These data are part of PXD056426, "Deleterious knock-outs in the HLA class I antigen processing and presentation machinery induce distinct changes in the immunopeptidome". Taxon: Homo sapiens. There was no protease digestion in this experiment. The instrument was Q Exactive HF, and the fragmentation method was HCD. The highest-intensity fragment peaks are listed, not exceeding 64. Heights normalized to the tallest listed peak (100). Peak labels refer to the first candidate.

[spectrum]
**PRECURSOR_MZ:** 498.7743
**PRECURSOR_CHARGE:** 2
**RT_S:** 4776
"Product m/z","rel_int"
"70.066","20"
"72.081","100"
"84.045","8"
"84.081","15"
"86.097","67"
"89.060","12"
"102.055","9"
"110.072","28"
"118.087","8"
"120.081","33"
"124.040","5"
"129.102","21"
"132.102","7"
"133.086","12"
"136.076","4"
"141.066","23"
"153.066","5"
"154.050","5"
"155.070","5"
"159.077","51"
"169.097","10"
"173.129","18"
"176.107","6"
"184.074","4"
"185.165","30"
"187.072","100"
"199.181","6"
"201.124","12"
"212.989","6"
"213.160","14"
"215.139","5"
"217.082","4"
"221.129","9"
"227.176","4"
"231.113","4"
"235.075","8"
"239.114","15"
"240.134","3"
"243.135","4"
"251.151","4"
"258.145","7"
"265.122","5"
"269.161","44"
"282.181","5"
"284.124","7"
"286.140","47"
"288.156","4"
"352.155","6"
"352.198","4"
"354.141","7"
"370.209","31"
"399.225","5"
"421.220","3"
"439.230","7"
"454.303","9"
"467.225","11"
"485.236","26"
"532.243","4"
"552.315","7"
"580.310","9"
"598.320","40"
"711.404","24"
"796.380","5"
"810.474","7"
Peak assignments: 132.102: y1 +L, 269.161: y2 +H, 370.209: y3 +T, 485.236: y4 +D, 598.320: y5 +I, 711.404: y6 +L, 810.474: y7 +V, 187.072: b2 +GE, 286.140: b3 +V, 399.225: b4 +L, 251.151: y2-H2O, 352.198: y3-H2O, 467.225: y4-H2O, 580.310: y5-H2O, 159.077: a2, 258.145: a3, 185.165: internal VL-CO, 199.181: internal LI-CO, 213.160: internal VL, 217.082: internal DT, 227.176: internal LI, 239.114: internal TH, 354.141: internal DTH, 72.081: immonium V, 84.045: immonium E-H2O, 86.097: immonium L/I, 102.055: immonium E, 110.072: immonium H
First choice: GEVLIDTHL, 0.99
Chemical formula: C44H73N11O15 | Calculated monoisotopic mass: 995.5288 Da | Precursor error: +5.3 ppm | Backbone bonds with an ion: 7 of 8 | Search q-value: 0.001 | Protein's organism: Homo sapiens | Observed mass: 995.534 Da | Order not fixed by the main ion series: G1-E2